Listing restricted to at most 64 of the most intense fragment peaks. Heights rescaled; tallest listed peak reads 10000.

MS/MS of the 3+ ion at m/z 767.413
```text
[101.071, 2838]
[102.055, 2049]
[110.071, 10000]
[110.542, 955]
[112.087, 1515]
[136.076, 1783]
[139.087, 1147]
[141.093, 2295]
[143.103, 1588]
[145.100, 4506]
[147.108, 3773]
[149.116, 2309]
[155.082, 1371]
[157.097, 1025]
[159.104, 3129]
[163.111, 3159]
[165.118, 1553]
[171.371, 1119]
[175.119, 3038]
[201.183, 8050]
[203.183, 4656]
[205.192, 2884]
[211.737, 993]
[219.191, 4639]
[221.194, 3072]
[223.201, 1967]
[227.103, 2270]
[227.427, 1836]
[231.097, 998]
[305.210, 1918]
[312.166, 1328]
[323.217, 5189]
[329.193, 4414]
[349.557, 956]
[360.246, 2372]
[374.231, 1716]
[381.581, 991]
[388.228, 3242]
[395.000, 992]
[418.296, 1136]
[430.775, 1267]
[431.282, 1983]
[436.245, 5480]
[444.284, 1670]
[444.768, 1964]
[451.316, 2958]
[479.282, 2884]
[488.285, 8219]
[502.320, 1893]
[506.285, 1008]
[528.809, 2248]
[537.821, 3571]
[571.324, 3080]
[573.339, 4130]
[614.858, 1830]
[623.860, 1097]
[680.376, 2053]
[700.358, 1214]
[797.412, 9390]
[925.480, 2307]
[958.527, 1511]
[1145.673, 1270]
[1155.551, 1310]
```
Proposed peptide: (+304.21)-RWQLSVATEQPELEGPR [0.99]
Elemental formula: C94[13C]7H162N29[15N]O31
Theoretical neutral mass: 2299.2227 Da
Explained intensity: 39%
Organism: Capra hircus
Precursor neutral mass: 2299.217 Da
Ion assignments: 101.071 is imm Q, 102.055 is imm E, 112.087 is imm R-NH3, 175.119 is y1, 305.210 is whole tag, 312.166 is y3-NH3, 329.193 is y3, 388.228 is b3^2+, 444.768 is b4^2+, 479.282 is b5-H2O^2+, 488.285 is b5^2+, 528.809 is b6-H2O^2+, 537.821 is b6^2+, 571.324 is y5, 573.339 is b7^2+, 614.858 is b8-H2O^2+, 623.860 is b8^2+, 700.358 is y6, 797.412 is y7, 925.480 is y8, 958.527 is b5-NH3, 1145.673 is b7, 1155.551 is y10

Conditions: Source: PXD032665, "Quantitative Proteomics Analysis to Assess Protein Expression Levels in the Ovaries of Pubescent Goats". Species of origin: Capra hircus. The protease here was trypsin. Spectrometer: Q Exactive HF.